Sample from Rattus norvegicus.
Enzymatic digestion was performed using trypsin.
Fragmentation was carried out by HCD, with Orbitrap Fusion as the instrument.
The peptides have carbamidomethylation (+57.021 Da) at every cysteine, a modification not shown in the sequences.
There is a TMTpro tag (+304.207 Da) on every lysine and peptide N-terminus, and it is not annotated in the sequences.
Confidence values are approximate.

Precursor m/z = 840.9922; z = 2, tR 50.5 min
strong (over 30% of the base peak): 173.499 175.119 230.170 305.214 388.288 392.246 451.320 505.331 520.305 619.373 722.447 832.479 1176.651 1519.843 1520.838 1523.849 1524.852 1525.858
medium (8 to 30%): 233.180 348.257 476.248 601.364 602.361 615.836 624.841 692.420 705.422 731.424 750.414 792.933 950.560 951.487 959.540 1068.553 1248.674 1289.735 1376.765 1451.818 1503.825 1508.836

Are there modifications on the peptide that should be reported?
The answer is no.

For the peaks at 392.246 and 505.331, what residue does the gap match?
The difference is 113.085, which corresponds to leucine or isoleucine (L/I), residue mass 113.084.

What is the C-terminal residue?
Lysine, symbol K.

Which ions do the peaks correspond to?
- 305.214: cleaved tag
- 392.246: b1
- 451.320: y1
- 505.331: b2
- 615.836: b8²⁺
- 705.422: y3-NH3
- 722.447: y3
- 731.424: b4
- 832.479: prec-NH3²⁺
- 950.560: y5
- 959.540: b6
- 1176.651: y7
- 1289.735: y8

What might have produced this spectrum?
SLPELDRDK
How sure: secure

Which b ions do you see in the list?
b1, b2, b4, b6 and b8.

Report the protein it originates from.
Band 4.1-like protein 1 (Epb41l1, Q9WTP0), residues 639 to 647.

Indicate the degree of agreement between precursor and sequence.
The theoretical m/z is 840.9924, which gives an error of -0.3 ppm.

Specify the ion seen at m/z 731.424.
The annotation at m/z 731.424 is b4, which stands for the first 4 residues (SLPE), charge 1+.